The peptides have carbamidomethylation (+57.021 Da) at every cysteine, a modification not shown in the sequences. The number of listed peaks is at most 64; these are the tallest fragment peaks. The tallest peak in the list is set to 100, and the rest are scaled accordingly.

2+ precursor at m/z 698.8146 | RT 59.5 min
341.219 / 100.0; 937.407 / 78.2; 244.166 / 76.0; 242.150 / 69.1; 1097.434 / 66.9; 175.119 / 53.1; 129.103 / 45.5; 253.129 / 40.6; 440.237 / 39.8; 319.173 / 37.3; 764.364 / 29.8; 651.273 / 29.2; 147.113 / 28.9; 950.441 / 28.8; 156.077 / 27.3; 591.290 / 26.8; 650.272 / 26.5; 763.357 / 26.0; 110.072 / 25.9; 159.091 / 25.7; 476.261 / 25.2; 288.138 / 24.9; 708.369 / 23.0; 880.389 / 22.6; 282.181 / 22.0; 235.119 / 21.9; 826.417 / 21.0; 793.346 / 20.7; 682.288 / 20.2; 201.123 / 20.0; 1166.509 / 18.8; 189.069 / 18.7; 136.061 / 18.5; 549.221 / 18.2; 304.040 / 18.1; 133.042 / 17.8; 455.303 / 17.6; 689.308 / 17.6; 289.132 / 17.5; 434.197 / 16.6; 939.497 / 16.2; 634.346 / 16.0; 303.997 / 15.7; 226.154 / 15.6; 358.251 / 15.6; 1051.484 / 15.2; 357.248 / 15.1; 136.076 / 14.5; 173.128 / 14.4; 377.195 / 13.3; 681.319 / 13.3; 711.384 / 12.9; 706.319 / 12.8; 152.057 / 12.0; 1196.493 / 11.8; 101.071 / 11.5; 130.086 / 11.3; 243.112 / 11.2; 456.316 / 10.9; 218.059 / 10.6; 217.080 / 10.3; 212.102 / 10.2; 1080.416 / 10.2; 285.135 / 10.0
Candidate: LSVCGSSN(deam)DVAMR
Certainty: very high
Mods: deamidation on N8; Error: +1.7 ppm; Explained intensity: 28%; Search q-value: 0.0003; Source protein: Hydrogenase expression/formation protein (hypE, A0AAI8MM72); Taxon: Helicobacter cinaedi; Residues the ladder does not order: L1-S2, A11-M12
Ions assigned:
mz,ion
133.042,immonium C(cam)
173.128,a2
175.119,y1
201.123,b2
282.181,b3-H2O
289.132,y2-NH3
377.195,y3
476.261,y4
549.221,y10++
591.290,y5
706.319,y6
793.346,y7
880.389,y8
937.407,y9
1080.416,y10-NH3
1097.434,y10
1196.493,y11

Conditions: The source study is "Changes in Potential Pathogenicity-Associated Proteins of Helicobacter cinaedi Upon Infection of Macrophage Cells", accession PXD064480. The biological material was derived from Helicobacter cinaedi CCUG 18818 = ATCC BAA-847. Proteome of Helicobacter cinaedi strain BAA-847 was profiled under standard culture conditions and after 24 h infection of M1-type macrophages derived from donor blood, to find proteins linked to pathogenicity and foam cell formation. Sample conditions: strain: ATCC BAA-847. Cleavage enzyme: trypsin. MS instrument: Q Exactive HF.